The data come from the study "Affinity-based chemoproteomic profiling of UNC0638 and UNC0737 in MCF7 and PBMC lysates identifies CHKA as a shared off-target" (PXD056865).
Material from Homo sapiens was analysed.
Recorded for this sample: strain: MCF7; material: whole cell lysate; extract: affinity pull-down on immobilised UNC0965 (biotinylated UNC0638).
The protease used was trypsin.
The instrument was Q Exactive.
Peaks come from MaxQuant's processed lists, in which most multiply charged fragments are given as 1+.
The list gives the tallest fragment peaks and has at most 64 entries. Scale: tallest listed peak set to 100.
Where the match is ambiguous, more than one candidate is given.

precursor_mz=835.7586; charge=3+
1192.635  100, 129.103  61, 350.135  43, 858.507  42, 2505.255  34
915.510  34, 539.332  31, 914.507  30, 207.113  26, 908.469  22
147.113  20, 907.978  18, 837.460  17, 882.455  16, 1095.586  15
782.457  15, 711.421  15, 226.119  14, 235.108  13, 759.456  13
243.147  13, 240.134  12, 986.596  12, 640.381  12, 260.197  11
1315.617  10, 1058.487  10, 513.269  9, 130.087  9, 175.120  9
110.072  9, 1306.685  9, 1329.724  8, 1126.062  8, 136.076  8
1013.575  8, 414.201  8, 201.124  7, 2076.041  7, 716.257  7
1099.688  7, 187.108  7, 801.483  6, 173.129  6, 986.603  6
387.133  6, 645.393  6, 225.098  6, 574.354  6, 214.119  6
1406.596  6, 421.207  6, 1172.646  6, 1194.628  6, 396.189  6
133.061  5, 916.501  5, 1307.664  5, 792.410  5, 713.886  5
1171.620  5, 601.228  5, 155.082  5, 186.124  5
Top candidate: SFDVNKPGCEVDDLKGGVAGGSILK (firm)
Modifications: none
Chemical formula: C108H177N29O37S
Theoretical neutral mass: 2504.2581 Da
Precursor mass error: -1.6 ppm
Bonds covered: 12 of 24
Residues whose order the peaks leave open: S1-F2, V4-K6, P7-V11, G17-V18, G20-I23
What each peak is:
129.10  y1-H2O
130.09  y1-NH3
147.11  y1
207.11  a2
214.12  GGV internal
235.11  b2
243.15  KGG internal
260.20  y2
350.14  b3
387.13  PGCE internal
414.20  b8-H2O++
574.35  y6
601.23  PGCEVD internal
645.39  y7
801.48  y9
858.51  y10
907.98  y19++
986.60  y11
1058.49  b22-NH3++
1099.69  y12
1329.72  y14
1406.60  b13
2505.26  parent